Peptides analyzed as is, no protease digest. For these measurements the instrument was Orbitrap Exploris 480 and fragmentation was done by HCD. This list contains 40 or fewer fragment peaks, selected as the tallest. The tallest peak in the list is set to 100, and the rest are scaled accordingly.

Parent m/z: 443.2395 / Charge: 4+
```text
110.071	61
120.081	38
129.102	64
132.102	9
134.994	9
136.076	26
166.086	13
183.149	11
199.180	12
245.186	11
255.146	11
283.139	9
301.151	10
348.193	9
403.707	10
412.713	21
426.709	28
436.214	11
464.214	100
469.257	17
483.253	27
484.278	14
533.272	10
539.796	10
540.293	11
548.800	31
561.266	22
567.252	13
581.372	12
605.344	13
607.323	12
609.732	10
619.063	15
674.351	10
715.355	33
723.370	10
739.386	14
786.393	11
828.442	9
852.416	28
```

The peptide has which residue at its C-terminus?
Leucine or isoleucine (L/I).

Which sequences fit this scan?
KGDYPLEAVRMQHLI - very high, 99%

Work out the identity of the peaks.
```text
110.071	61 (imm H)
120.081	38 (none)
129.102	64 (none)
132.102	9 (y1)
134.994	9 (none)
136.076	26 (imm Y)
166.086	13 (none)
183.149	11 (none)
199.180	12 (none)
245.186	11 (y2)
255.146	11 (none)
283.139	9 (b3-H2O)
301.151	10 (b3)
348.193	9 (none)
403.707	10 (none)
412.713	21 (none)
426.709	28 (none)
436.214	11 (none)
464.214	100 (b4)
469.257	17 (none)
483.253	27 (none)
484.278	14 (y8^2)
533.272	10 (a5)
539.796	10 (y9-H2O^2)
540.293	11 (y9-H2O^2+i)
548.800	31 (y9^2)
561.266	22 (b5)
567.252	13 (none)
581.372	12 (none)
605.344	13 (y10^2)
607.323	12 (none)
609.732	10 (none)
619.063	15 (none)
674.351	10 (b6)
715.355	33 (none)
723.370	10 (none)
739.386	14 (none)
786.393	11 (none)
828.442	9 (none)
852.416	28 (none)
```